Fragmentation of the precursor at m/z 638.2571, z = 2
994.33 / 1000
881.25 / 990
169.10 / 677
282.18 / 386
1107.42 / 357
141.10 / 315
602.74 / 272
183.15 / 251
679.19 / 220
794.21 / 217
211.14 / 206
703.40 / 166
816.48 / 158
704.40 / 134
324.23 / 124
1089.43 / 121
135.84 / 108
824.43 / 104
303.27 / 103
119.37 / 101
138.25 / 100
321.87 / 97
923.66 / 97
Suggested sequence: unassigned

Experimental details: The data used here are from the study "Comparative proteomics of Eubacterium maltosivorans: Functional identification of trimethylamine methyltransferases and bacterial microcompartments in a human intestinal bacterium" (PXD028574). The sample is from Eubacterium maltosivorans. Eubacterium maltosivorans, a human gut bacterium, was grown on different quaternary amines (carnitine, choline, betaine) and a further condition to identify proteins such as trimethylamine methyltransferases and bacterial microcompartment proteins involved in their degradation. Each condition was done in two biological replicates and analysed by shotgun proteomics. Cell pellets were sonicated, reduced (DTT), denatured (urea), alkylated (acrylamide), cleaned up by PAC on speedbeads, trypsin-digested overnight; peptides analysed by nanoLC-MS/MS on an Orbitrap Exploris 480. Sample details: material: cells; medium: basal medium with 2.5 g/L peptone and 2.5 g/L yeast extract; treatment: choline; dose: 20 mM; time: late exponential phase. Cleavage enzyme: trypsin. The instrument in this experiment was Orbitrap Exploris 480; ions were fragmented by HCD.